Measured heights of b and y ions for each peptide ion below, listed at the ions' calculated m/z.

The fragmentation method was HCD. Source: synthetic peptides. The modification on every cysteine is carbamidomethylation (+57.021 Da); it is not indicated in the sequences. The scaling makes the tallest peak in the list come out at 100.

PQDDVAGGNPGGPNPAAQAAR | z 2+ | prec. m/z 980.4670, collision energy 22
175.119 17 y1
226.119 12 b2
246.156 8 y2
317.193 13 y3
341.146 12 b3
445.252 13 y4
456.173 22 b4
516.289 12 y5
553.789 2 y12++
555.241 24 b5
587.326 2 y6
626.278 20 b6
683.299 6 b7
684.379 25 y7
740.321 8 b8
854.364 57 b9
895.474 14 y9
931.941 4 y20++
951.417 4 b10
952.496 15 y10
1008.438 6 b11
1009.517 8 y11
1065.460 5 b12
1106.570 100 y12
1220.613 11 y13
1276.555 10 b14
1277.635 11 y14
1334.656 22 y15
1405.693 23 y16
1444.645 4 b16
1504.761 5 y17
1515.682 4 b17
1619.788 2 y18
1643.741 3 b18
1734.815 3 y19
1785.815 3 b20

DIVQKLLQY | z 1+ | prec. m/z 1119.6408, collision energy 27
229.118 14 b2
310.140 1 y2
328.187 21 b3
423.224 1 y3
456.245 22 b4
536.308 1 y4
584.340 22 b5
664.403 24 y5
697.424 100 b6
792.461 14 y6
810.508 72 b7
891.530 6 y7
938.567 40 b8
1004.614 2 y8

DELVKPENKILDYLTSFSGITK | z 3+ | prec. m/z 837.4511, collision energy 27
147.113 6 y1
245.077 63 b2
248.160 20 y2
358.161 100 b3
361.245 2 y3
370.203 2 y7++
418.266 10 y4
457.229 45 b4
477.269 2 y9++
505.298 12 y5
527.282 4 b9++
583.824 31 b10++
640.366 20 b11++
652.366 16 y6
697.880 37 b12++
739.398 33 y7
779.412 16 b13++
793.445 6 y14++
811.420 8 b7
835.954 15 b14++
840.446 85 y8
850.467 4 y15++
886.477 5 b15++
925.463 6 b8
929.993 2 b16++
953.530 44 y9
963.515 57 y17++
1003.528 2 b17++
1027.562 34 y18++
1047.044 3 b18++
1053.557 18 b9
1075.554 6 b19++
1077.096 13 y19++
1116.594 40 y10
1132.096 5 b20++
1133.638 6 y20++
1166.642 5 b10
1231.620 45 y11
1279.726 4 b11
1344.705 52 y12
1394.753 2 b12
1457.789 8 y13

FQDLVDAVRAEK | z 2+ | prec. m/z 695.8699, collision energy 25
147.113 15 y1
276.134 71 b2
347.193 8 y3
391.161 81 b3
500.793 7 y9++
503.294 22 y4
504.245 30 b4
558.296 25 b10++
558.306 25 y10++
602.362 13 y5
603.314 12 b5
622.336 24 y11++
673.399 50 y6
718.341 15 b6
788.426 96 y7
887.495 74 y8
1000.579 33 y9
1044.547 6 b9
1115.584 100 b10
1115.605 100 y10
1243.664 2 y11
1244.627 16 b11

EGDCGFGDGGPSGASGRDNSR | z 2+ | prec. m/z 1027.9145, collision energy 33
175.119 3 y1
262.151 2 y2
302.098 1 b3
376.194 16 y3
462.129 1 b4
491.221 2 y4
519.150 1 b5
552.263 1 y11++
580.774 2 y12++
609.284 100 y13++
666.219 1 b6
666.798 1 y14++
695.309 2 y15++
704.343 1 y6
723.240 1 b7
768.843 1 y16++
791.375 1 y7
797.354 3 y17++
838.267 6 b8
862.413 1 y8
877.369 50 y18++
919.434 1 y9
934.882 2 y19++
952.310 1 b10
963.393 13 y20++
1217.562 9 y13
1679.635 2 b18

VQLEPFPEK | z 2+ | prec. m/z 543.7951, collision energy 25
147.113 3 y1
228.134 100 b2
276.155 1 y2
309.168 2 y5++
341.218 16 b3
373.208 22 y3
373.690 1 y6++
430.232 1 y7++
470.261 10 b4
494.261 13 y8++
520.277 2 y4
567.314 1 b5
617.329 42 y5
714.382 2 b6
746.372 17 y6
811.435 1 b7
859.456 90 y7
940.477 1 b8
987.515 3 y8